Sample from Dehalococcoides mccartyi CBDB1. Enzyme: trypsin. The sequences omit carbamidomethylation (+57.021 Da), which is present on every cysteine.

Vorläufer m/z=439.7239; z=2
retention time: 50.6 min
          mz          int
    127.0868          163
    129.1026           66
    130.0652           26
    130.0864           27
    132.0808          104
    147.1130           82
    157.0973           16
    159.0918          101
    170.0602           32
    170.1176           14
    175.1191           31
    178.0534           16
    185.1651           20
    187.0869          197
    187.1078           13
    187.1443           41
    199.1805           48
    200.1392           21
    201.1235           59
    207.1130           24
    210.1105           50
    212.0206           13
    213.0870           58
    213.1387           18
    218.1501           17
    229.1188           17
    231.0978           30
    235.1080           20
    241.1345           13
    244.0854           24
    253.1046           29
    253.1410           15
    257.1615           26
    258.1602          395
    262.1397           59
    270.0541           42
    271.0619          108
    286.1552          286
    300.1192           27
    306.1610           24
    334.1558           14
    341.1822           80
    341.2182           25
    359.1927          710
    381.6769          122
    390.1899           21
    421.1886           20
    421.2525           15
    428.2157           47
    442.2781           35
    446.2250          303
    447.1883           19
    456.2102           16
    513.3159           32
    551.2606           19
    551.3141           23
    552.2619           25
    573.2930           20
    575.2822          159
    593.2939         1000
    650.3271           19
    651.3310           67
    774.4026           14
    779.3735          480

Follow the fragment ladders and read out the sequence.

Charge 2+ and m/z 439.7239 put the neutral mass of the precursor at 877.433 Da.

y series (read from the C-terminus; start 19.018, water plus a proton):
y1 147.1130: +128.0952 = K
y2 262.1397: +115.0267 = D
y3 359.1927: +97.0530 = P
y4 446.2250: +87.0323 = S
y5 593.2939: +147.0689 = F
y6 779.3735: +186.0796 = W
What remains between the final y ion and the whole peptide (MH+)? 99.07 = V

The matched sequence, VWFSPDK, has a theoretical mass of 877.433 Da.

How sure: 99%
Ions assigned: 593.2939 is y5, 359.1927 is y3, 779.3735 is y6, 258.1602 is a2, 446.2250 is y4, 286.1552 is b2, 575.2822 is y5-H2O, 381.6769 is y6-NH3²⁺, 159.0918 is immonium W, 147.1130 is y1, 341.1822 is y3-H2O, 129.1026 is y1-H2O, 262.1397 is y2, 213.0870 is internal-PD, 428.2157 is y4-H2O, 130.0864 is y1-NH3, 300.1192 is internal-SPD, 306.1610 is internal-WF-CO, 207.1130 is internal-FS-CO, 390.1899 is y6²⁺, 235.1080 is internal-FS, 421.1886 is internal-WFS, 447.1883 is internal-FSPD, 334.1558 is internal-WF